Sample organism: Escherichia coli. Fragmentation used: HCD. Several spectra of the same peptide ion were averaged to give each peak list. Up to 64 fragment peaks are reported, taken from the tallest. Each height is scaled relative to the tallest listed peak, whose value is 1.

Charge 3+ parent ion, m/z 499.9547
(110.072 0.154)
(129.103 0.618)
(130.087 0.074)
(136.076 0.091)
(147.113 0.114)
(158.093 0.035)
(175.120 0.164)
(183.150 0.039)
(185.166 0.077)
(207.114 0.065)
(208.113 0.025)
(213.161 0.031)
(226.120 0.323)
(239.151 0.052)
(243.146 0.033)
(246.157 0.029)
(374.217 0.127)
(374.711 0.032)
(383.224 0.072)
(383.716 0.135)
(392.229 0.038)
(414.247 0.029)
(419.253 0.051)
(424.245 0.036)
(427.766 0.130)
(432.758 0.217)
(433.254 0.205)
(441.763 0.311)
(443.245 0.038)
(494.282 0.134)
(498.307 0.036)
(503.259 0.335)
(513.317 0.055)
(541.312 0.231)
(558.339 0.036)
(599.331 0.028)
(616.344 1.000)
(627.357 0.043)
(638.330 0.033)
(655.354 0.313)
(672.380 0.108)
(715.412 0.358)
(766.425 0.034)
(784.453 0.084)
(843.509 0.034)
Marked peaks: 175.120 y1+ +R, 246.157 y2+ +A, 374.217 y3+ +Q, 503.259 y4+ +E, 616.344 y5+ +I, 715.412 y6+ +V, 843.509 y7+ +K, 541.312 b5+, 655.354 b6+ +N, 392.229 b7++ +K, 441.763 b8++ +V, 498.307 b9++ +I, 158.093 y1-NH3+, 239.151 b2-NH3+, 638.330 b6-NH3+, 766.425 b7-NH3+, 383.224 b7-H2O++, 383.716 b7-NH3++, 432.758 b8-H2O++, 433.254 b8-NH3++, 513.317 a5+, 627.357 a6+, 494.282 p-NH3+++, 185.166 internal VI-CO, 213.161 internal VI, 243.146 internal NK
Sequence: VRGEVNKVIEQAR - 99%
Bond coverage: 8 of 12
Organism: Escherichia coli
Order not shown by the fragments: V1-V5